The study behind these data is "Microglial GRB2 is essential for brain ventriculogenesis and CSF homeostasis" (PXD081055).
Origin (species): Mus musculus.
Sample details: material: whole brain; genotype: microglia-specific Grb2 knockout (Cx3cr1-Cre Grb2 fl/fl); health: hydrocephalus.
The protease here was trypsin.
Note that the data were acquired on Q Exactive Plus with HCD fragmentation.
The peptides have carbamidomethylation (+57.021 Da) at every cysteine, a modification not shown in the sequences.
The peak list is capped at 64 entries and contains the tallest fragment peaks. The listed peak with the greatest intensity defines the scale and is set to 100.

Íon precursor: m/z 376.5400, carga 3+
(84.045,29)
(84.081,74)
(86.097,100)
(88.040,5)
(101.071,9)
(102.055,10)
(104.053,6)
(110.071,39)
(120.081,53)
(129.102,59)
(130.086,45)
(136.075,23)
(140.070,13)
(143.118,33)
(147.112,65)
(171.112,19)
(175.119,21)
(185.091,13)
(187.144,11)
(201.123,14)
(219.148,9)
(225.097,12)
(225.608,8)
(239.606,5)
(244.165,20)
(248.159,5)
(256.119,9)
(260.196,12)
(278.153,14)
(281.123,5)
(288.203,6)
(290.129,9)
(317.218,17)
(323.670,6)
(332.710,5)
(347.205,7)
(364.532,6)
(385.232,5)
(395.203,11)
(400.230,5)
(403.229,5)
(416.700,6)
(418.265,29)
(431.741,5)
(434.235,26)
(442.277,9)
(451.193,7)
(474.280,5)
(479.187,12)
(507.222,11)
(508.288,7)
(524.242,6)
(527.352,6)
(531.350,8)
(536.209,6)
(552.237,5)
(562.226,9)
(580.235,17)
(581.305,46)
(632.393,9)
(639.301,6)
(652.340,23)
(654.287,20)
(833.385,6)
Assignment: QTEHTLTGLK (confidence 0.99)
Modifications: none
Calculated monoisotopic mass: 1126.5982 Da
Matched intensity: 51%
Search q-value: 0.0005
Order not shown by the fragments: Q1-E3
Peak annotations:
86.097  imm. L/I
84.081  imm. K-NH3
147.112  y1
129.102  y1-H2O
130.086  y1-NH3
110.071  imm. H
418.265  y4
84.045  imm. E-H2O
317.218  y3
580.235  b5-NH3
201.123  y4-NH3++
260.196  y2
479.187  b4-NH3
102.055  imm. E
632.393  y6
101.071  a1
290.129  b5-H2O++
531.350  y5
385.232  y7++
239.606  b4-H2O++